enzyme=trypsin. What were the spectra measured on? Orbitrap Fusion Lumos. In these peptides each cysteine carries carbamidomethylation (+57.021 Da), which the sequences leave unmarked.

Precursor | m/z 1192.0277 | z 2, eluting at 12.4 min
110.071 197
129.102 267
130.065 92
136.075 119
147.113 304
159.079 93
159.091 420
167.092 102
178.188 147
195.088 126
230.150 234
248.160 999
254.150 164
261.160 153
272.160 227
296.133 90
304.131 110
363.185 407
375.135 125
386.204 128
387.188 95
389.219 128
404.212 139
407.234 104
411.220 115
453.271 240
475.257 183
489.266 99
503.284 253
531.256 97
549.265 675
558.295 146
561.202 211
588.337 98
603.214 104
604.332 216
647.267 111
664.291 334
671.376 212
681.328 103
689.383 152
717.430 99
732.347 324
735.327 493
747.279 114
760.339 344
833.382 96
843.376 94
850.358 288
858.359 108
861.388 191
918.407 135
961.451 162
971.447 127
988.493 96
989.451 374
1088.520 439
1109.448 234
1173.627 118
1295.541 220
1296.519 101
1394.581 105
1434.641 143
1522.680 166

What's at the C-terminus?
Lysine [K].

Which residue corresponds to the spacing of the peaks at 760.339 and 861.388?
Here the gap is 101.049, a match for threonine (T) with its residue mass of 101.048.

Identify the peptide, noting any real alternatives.
LGTYMGHTGAVWCVDADWDTK (confident)

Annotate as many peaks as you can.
[(110.071, "immonium H"), (129.102, "y1-H2O"), (136.075, "immonium Y"), (147.113, "y1"), (159.091, "immonium W"), (167.092, "internal-GH-CO"), (195.088, "internal-GH"), (230.150, "y2-H2O"), (248.160, "y2"), (254.150, "b3-H2O"), (272.160, "b3"), (296.133, "internal-GHT"), (363.185, "y3"), (375.135, "internal-CVD"), (531.256, "y4-H2O"), (549.265, "y4"), (647.267, "y5-NH3"), (664.291, "y5"), (732.347, "a7"), (735.327, "y6"), (760.339, "b7"), (843.376, "b8-H2O"), (850.358, "y7"), (861.388, "b8"), (918.407, "b9"), (961.451, "a10"), (971.447, "b10-H2O"), (989.451, "b10"), (1088.520, "b11"), (1109.448, "y9"), (1295.541, "y10"), (1394.581, "y11"), (1434.641, "b13"), (1522.680, "y13")]